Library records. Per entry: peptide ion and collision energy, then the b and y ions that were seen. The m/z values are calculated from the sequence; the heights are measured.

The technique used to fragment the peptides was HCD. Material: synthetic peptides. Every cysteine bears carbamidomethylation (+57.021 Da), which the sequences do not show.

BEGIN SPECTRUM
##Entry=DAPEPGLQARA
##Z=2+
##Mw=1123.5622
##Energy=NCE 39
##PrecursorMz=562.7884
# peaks
187.071 / 3% = b2 | 246.156 / 2% = y2 | 284.124 / 4% = b3
317.193 / 5% = y3 | 356.709 / 38% = y7^2 | 445.252 / 9% = y4
558.336 / 5% = y5 | 615.357 / 20% = y6 | 712.410 / 100% = y7
841.453 / 7% = y8 | 938.505 / 7% = y9
END SPECTRUM

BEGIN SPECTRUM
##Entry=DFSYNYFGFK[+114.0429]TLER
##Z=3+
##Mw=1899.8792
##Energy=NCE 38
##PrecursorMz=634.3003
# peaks
175.119 / 31% = y1 | 263.103 / 22% = b2 | 304.162 / 11% = y2
350.135 / 6% = b3 | 380.719 / 5% = y5^2 | 417.246 / 15% = y3
454.253 / 3% = y6^2 | 482.764 / 4% = y7^2 | 518.293 / 45% = y4
556.298 / 6% = y8^2 | 760.431 / 32% = y5 | 907.500 / 27% = y6
964.521 / 100% = y7 | 1111.589 / 75% = y8 | 1274.653 / 21% = y9
1388.696 / 11% = y10
END SPECTRUM

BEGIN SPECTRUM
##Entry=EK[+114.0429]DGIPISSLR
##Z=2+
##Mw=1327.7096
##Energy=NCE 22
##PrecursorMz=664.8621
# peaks
175.119 / 2% = y1 | 372.188 / 7% = b2 | 375.235 / 2% = y3
462.267 / 8% = y4 | 487.215 / 4% = b3 | 600.341 / 2% = y10^2
657.320 / 20% = b5 | 672.404 / 100% = y6 | 785.488 / 2% = y7
842.509 / 9% = y8 | 867.457 / 2% = b7 | 957.536 / 19% = y9
END SPECTRUM

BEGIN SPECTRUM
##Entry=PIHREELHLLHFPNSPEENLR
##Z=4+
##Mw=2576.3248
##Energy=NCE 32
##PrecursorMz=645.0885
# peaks
175.119 / 21% = y1 | 211.144 / 14% = b2 | 288.203 / 4% = y2
317.177 / 4% = b5^2 | 348.203 / 1% = b3 | 379.196 / 67% = y6^2
381.698 / 7% = b6^2 | 402.246 / 15% = y3 | 422.712 / 7% = y7^2
438.240 / 4% = b7^2 | 459.258 / 14% = b11^3 | 506.770 / 48% = b8^2
508.281 / 10% = b12^3 | 528.259 / 29% = y9^2 | 531.289 / 36% = y4
540.632 / 3% = b13^3 | 563.312 / 48% = b9^2 | 568.294 / 3% = y14^3
578.646 / 19% = b14^3 | 601.794 / 7% = y10^2 | 607.657 / 11% = b15^3
619.854 / 52% = b10^2 | 660.331 / 41% = y5 | 670.323 / 5% = y11^2
688.383 / 85% = b11^2 | 726.036 / 3% = b18^3 | 726.865 / 3% = y12^2
757.384 / 100% = y6 | 761.917 / 45% = b12^2 | 783.407 / 7% = y13^2
789.737 / 10% = y19^3 | 827.431 / 5% = y20^3 | 844.416 / 41% = y7
851.937 / 3% = y14^2 | 867.465 / 21% = b14^2 | 875.473 / 18% = b7
910.981 / 8% = b15^2 | 958.459 / 22% = y8 | 1012.532 / 8% = b8
1037.521 / 4% = y17^2 | 1055.512 / 34% = y9 | 1125.616 / 8% = b9
1202.580 / 4% = y10 | 1238.700 / 18% = b10
END SPECTRUM

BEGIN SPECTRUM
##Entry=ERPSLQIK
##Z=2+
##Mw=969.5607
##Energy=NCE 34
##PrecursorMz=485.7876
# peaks
147.113 / 43% = y1 | 260.197 / 20% = y2 | 286.151 / 15% = b2
292.164 / 5% = b5^2 | 343.216 / 5% = y6^2 | 356.193 / 11% = b6^2
388.255 / 1% = y3 | 421.266 / 17% = y7^2 | 470.236 / 11% = b4
501.340 / 2% = y4 | 583.320 / 47% = b5 | 588.372 / 3% = y5
685.424 / 16% = y6 | 711.378 / 100% = b6 | 824.462 / 19% = b7
END SPECTRUM

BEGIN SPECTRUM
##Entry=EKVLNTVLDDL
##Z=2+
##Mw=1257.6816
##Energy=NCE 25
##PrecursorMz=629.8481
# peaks
132.102 / 62% = y1 | 247.129 / 100% = y2 | 357.213 / 22% = b3
362.156 / 39% = y3 | 470.297 / 34% = b4 | 475.240 / 56% = y4
574.308 / 35% = y5 | 675.356 / 18% = y6 | 784.456 / 50% = b7
789.399 / 30% = y7 | 897.540 / 36% = b8 | 1012.567 / 60% = b9
1127.594 / 57% = b10
END SPECTRUM

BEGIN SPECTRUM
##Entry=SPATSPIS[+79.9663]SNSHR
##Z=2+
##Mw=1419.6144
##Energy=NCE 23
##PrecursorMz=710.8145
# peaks
185.092 / 8% = b2 | 256.129 / 10% = b3 | 312.178 / 13% = y2
357.177 / 30% = b4 | 444.209 / 44% = b5 | 583.253 / 26% = y10^2
618.772 / 73% = y11^2 | 654.346 / 21% = b7 | 667.298 / 25% = y12^2
767.283 / 25% = y6 | 977.420 / 100% = y8 | 1064.452 / 42% = y9
1165.500 / 12% = y10
END SPECTRUM

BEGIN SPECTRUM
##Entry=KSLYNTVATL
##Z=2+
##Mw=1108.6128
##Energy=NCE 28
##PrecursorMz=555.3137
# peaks
132.102 / 42% = y1 | 216.134 / 1% = b2 | 233.150 / 96% = y2
304.187 / 11% = y3 | 329.218 / 3% = b3 | 354.190 / 8% = b6^2
403.724 / 11% = b7^2 | 439.243 / 6% = b8^2 | 489.766 / 12% = b9^2
492.282 / 6% = b4 | 504.303 / 1% = y5 | 606.325 / 7% = b5
707.372 / 41% = b6 | 806.441 / 65% = b7 | 877.478 / 100% = b8
978.525 / 38% = b9
END SPECTRUM

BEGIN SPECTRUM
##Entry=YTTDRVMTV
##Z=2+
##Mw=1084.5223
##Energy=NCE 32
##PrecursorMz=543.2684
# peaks
118.086 / 11% = y1 | 219.134 / 31% = y2 | 265.118 / 17% = b2
319.151 / 2% = b5^2 | 350.174 / 2% = y3 | 368.685 / 2% = b6^2
605.344 / 10% = y5 | 637.294 / 13% = b5 | 720.371 / 13% = y6
736.362 / 12% = b6 | 821.419 / 100% = y7 | 867.403 / 25% = b7
922.466 / 45% = y8 | 968.451 / 7% = b8
END SPECTRUM

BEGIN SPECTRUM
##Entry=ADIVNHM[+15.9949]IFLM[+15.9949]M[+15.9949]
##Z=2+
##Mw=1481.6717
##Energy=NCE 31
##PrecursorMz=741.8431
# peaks
166.053 / 46% = y1 | 187.071 / 3% = b2 | 300.155 / 13% = b3
313.089 / 100% = y2 | 399.224 / 4% = b4 | 426.173 / 29% = y3
455.726 / 4% = b8^2 | 529.260 / 8% = b9^2 | 573.241 / 11% = y4
585.802 / 2% = b10^2 | 650.326 / 15% = b6 | 797.361 / 28% = b7
910.445 / 34% = b8 | 970.419 / 1% = y7 | 1057.514 / 38% = b9
1170.598 / 21% = b10 | 1183.531 / 2% = y9 | 1317.633 / 6% = b11
END SPECTRUM

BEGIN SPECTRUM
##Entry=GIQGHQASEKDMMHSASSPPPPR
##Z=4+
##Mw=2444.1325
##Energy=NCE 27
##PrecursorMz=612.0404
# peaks
171.113 / 20% = b2 | 282.169 / 90% = y5^2 | 466.277 / 70% = y4
546.577 / 30% = b15^3 | 563.330 / 100% = y5 | 570.256 / 30% = b16^3
599.267 / 40% = b17^3 | 628.277 / 20% = b18^3 | 650.362 / 30% = y6
697.323 / 20% = y19^3 | 716.330 / 50% = y20^3 | 737.394 / 40% = y7
759.016 / 70% = y21^3 | 775.846 / 20% = b14^2 | 808.431 / 20% = y8
895.463 / 20% = y9 | 898.396 / 10% = b17^2 | 941.912 / 20% = b18^2
END SPECTRUM

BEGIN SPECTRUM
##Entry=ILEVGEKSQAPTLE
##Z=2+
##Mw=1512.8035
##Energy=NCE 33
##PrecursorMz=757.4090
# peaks
148.060 / 21% = y1 | 227.175 / 100% = b2 | 261.145 / 50% = y2
356.218 / 58% = b3 | 362.192 / 5% = y3 | 455.286 / 6% = b4
459.245 / 51% = y4 | 512.308 / 2% = b5 | 530.282 / 9% = y5
641.350 / 4% = b6 | 769.445 / 2% = b7 | 856.477 / 3% = b8
873.468 / 5% = y8 | 984.536 / 5% = b9 | 1002.510 / 2% = y9
1055.573 / 14% = b10 | 1059.532 / 11% = y10 | 1158.600 / 6% = y11
1253.674 / 4% = b12 | 1287.643 / 6% = y12
END SPECTRUM

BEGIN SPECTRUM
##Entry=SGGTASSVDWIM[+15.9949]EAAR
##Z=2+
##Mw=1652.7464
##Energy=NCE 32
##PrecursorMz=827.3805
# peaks
145.061 / 14% = b2 | 175.119 / 19% = y1 | 202.082 / 25% = b3
246.156 / 12% = y2 | 303.130 / 27% = b4 | 317.193 / 26% = y3
374.167 / 18% = b5 | 446.236 / 26% = y4 | 461.199 / 8% = b6
548.231 / 3% = b7 | 593.271 / 43% = y5 | 647.299 / 3% = b8
706.355 / 34% = y6 | 762.326 / 4% = b9 | 892.435 / 54% = y7
1007.461 / 100% = y8 | 1106.530 / 42% = y9 | 1193.562 / 56% = y10
1208.525 / 2% = b12 | 1280.594 / 72% = y11 | 1351.631 / 26% = y12
1452.679 / 2% = y13
END SPECTRUM